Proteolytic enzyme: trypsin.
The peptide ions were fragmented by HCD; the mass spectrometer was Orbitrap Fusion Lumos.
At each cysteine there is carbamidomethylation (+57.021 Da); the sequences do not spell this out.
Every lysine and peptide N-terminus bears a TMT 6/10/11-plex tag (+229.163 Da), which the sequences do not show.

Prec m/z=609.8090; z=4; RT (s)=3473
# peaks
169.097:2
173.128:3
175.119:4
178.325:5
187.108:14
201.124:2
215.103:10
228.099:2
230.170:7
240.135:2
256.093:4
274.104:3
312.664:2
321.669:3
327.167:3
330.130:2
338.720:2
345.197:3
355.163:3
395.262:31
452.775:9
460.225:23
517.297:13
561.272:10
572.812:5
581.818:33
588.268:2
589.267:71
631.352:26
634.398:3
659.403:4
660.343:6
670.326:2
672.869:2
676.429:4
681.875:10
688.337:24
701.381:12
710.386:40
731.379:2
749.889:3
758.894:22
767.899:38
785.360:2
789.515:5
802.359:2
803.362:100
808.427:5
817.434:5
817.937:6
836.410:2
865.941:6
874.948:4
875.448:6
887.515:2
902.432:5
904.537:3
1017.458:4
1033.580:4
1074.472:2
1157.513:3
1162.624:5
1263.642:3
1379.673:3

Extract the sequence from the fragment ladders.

The neutral mass is 2435.207 Da for the 4+ precursor at m/z 609.8090.

In the y series, reading runs from the C-terminus and begins at water plus a proton (19.018):
y1 175.119: +156.101 = R
y ion 676.429: +501.310 = an open gap
y ion 789.515: +113.086 = L/I
y ion 904.537: +115.022 = D
y ion 1033.580: +129.043 = E
y ion 1162.624: +129.044 = E
Last y ion to MH+: 1273.59 = an open gap

b-ion series, N-terminus onward, starting at 1.007 (a proton):
b1 345.197: +344.190 = D with the terminal +229.16
b2 460.225: +115.028 = D
b3 589.267: +129.042 = E
b4 688.337: +99.070 = V
b5 803.362: +115.025 = D
b6 902.432: +99.070 = V
b7 1017.458: +115.026 = D
b8 1074.472: +57.014 = G

Joining the ladders at b 1074.472 and y 1162.624: 200.13 = a gap that may be L/I + S, or T + V (this step gives no order)

What the steps support is DDEVDVDG<gap 200.13>EEDL<gap 501.310>R; they leave the rest open. Read L as L or I.

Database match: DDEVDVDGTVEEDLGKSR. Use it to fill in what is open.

The gap of 200.13 is TV, calculated 200.116.
The gap of 501.310 is GK(+229.16)S, calculated 501.311.
Peptide mass: 2435.207 Da (calculated).

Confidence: confident, 99%
Fragment annotation: 173.128: int TV-28; 175.119: y1; 187.108: int VD-28; 201.124: int TV; 215.103: int VD; 230.170: cleaved tag; 256.093: int DGT-18; 274.104: int DGT; 330.130: int DVD; 338.720: y4^2+; 345.197: b1; 395.262: y5^2+; 452.775: y6^2+; 460.225: b2; 517.297: y7^2+; 561.272: a3; 572.812: y8-18^2+; 581.818: y8^2+; 589.267: b3; 631.352: y9^2+; 659.403: y4-17; 660.343: a4; 670.326: b4-18; 672.869: y10-18^2+; 676.429: y4; 681.875: y10^2+; 688.337: b4; 701.381: y11-18^2+; 710.386: y11^2+; 758.894: y12-18^2+; 767.899: y12^2+; 789.515: y5; 803.362: b5; 808.427: y13-18^2+; 817.434: y13^2+; 817.937: y13^2+ 13C; 865.941: y14-18^2+; 874.948: y14^2+; 875.448: y14^2+ 13C; 887.515: y6-17; 902.432: b6; 904.537: y6; 1017.458: b7; 1033.580: y7; 1074.472: b8; 1157.513: b9-18; 1162.624: y8